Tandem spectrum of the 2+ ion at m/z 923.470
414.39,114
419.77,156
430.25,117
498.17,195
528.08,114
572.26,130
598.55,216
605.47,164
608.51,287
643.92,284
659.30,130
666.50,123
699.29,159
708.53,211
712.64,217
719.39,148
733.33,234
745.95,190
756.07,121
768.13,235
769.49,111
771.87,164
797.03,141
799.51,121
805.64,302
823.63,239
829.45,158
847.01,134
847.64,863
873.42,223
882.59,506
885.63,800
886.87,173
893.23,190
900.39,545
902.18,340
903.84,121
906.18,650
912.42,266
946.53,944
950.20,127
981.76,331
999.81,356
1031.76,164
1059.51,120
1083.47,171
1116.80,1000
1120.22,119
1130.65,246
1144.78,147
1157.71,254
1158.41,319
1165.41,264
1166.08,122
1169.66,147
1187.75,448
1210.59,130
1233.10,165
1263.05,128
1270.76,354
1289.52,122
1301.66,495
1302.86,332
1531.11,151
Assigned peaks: 1116.80 is y(10); 946.53 is y(8); 847.64 is y(7); 900.39 is b(9); 882.59 is b(9)-H2O; 1187.75 is y(11); 999.81 is b(10); 823.63 is y(15)^2; 733.33 is y(6); 712.64 is b(7)-H2O; 708.53 is y(13)^2; 1531.11 is y(14); 659.30 is b(6); 1059.51 is y(9); 769.49 is b(8)-H2O
Candidate peptides: {"SIDDLDAGIVNTDWALK": "very high, 99%"}
PTMs: none; Calculated monoisotopic mass: 1844.9156 Da; Matched intensity: 36%; Cleavages seen: 9 of 16; Observed mass: 1844.925 Da

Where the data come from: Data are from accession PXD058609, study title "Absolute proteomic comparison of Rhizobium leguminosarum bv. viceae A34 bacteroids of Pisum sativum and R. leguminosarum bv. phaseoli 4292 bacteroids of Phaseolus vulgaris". The proteins underwent trypsin digestion. Instrument: LTQ Orbitrap; fragmentation: CID. Fragment tolerance: 0.5 m/z.